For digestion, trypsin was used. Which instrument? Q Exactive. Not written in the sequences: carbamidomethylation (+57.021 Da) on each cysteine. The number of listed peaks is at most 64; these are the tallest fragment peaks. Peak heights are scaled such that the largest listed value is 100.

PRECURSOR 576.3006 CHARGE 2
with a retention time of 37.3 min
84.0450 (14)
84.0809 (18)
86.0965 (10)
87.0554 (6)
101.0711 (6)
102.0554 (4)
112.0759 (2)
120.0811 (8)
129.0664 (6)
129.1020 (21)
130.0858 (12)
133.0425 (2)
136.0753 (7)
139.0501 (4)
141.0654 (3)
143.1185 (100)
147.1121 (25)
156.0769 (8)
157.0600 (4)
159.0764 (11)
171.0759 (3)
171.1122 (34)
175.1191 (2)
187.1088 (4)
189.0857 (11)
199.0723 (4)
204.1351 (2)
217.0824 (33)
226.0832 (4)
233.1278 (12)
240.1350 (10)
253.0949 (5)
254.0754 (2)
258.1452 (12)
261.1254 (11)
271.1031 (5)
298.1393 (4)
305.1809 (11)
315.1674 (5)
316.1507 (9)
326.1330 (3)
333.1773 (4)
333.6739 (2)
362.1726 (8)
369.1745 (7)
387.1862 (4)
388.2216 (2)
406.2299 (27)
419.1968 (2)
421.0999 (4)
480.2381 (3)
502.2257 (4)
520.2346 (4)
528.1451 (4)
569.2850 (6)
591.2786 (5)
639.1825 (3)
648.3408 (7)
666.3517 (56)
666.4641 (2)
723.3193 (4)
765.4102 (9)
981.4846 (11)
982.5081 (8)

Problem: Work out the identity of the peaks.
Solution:
143.1185 → a2
666.3517 → y6
171.1122 → b2
217.0824 → int SE
406.2299 → y4
147.1121 → y1
129.1020 → y1-H2O
84.0809 → Imm-K-NH3
84.0450 → Imm-E-H2O
130.0858 → y1-NH3
258.1452 → b3
981.4846 → y9
305.1809 → y3
189.0857 → int SE-CO
159.0764 → int TG
240.1350 → b3-H2O
316.1507 → int VSE
765.4102 → y7
362.1726 → int PYT
648.3408 → y6-H2O
369.1745 → b4-H2O
136.0753 → Imm-Y
569.2850 → y5
298.1393 → int VSE-H2O
387.1862 → b4
102.0554 → Imm-E
520.2346 → int PYTGT
199.0723 → int SE-H2O
187.1088 → int VS
141.0654 → int TG-H2O
333.6739 → y6++
388.2216 → y4-H2O

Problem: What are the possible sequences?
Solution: AVSEVPYTGTK
Estimated confidence: 99%